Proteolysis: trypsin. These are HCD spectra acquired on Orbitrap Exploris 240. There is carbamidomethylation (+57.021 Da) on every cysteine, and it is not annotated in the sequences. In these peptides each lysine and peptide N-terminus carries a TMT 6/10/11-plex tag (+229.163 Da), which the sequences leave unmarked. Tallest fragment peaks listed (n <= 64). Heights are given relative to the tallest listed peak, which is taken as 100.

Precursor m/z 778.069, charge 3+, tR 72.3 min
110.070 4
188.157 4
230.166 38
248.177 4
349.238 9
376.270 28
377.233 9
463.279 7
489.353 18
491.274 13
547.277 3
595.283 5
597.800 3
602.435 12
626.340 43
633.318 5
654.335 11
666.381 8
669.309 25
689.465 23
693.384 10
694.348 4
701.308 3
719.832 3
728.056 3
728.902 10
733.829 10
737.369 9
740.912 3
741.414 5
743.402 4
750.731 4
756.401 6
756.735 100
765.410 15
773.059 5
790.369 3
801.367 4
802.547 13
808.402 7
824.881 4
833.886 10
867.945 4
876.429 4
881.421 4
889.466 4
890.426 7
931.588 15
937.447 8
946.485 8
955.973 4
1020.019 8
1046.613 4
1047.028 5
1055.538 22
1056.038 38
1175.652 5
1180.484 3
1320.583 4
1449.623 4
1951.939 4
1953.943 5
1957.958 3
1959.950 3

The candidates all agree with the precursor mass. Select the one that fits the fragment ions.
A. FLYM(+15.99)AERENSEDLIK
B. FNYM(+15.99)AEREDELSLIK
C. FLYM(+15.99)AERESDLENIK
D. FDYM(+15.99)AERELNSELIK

B; FNYM(+15.99)AEREDELSLIK. Tally of matched b and y ions: 4 for A, 14 for B, 3 for C and 5 for D.

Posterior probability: 99%
Peak assignments:
  230.166 tag ion
  349.238 a(1)
  376.270 y(1)
  377.233 b(1)
  463.279 a(2)
  489.353 y(2)
  491.274 b(2)
  602.435 y(3)
  626.340 a(3)
  654.335 b(3)
  666.381 y(9)++
  689.465 y(4)
  701.308 b(9)++
  737.369 b(4)-CH4SO
  756.735 prec-CH4SO+++
  801.367 b(4)
  802.547 y(5)
  808.402 b(5)-CH4SO
  931.588 y(6)
  937.447 b(6)-CH4SO
  1046.613 y(7)
  1175.652 y(8)